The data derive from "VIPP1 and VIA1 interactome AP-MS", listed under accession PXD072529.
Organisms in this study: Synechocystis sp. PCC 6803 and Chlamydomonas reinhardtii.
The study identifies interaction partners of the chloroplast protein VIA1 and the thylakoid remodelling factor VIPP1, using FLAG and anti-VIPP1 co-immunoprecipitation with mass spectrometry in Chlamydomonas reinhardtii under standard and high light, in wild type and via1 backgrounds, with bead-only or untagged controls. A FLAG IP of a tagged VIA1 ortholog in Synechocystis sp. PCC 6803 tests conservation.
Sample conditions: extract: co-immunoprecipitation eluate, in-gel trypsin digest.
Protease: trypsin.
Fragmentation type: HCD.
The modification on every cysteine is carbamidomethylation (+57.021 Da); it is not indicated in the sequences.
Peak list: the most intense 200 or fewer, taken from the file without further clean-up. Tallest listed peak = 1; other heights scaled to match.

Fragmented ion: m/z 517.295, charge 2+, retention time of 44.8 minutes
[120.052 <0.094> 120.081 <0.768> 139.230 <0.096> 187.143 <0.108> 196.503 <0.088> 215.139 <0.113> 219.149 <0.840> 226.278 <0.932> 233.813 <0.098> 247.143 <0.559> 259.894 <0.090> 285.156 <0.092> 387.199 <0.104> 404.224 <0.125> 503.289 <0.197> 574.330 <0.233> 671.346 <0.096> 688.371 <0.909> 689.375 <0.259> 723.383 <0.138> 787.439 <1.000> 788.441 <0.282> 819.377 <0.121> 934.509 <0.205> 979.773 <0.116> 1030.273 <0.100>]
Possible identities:
#1 VFVNAVTQR [99%]
Mods: none
Formula: C46H76N14O13
Calculated monoisotopic mass: 1032.5716 Da
Intensity explained: 73%
Bond coverage: 6 of 8
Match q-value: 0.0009
Species: Chlamydomonas reinhardtii
Measured neutral mass: 1032.575 Da
Residues whose order the peaks leave open: T7-R9
Annotation: imm(F) (120.081), a2 (219.149), b2 (247.143), internal-VNA (285.156), y3-NH3 (387.199), y3 (404.224), y4 (503.289), y5 (574.330), y6-NH3 (671.346), y6 (688.371), y6 isotope (689.375), y7 (787.439), y7 isotope (788.441), y8 (934.509)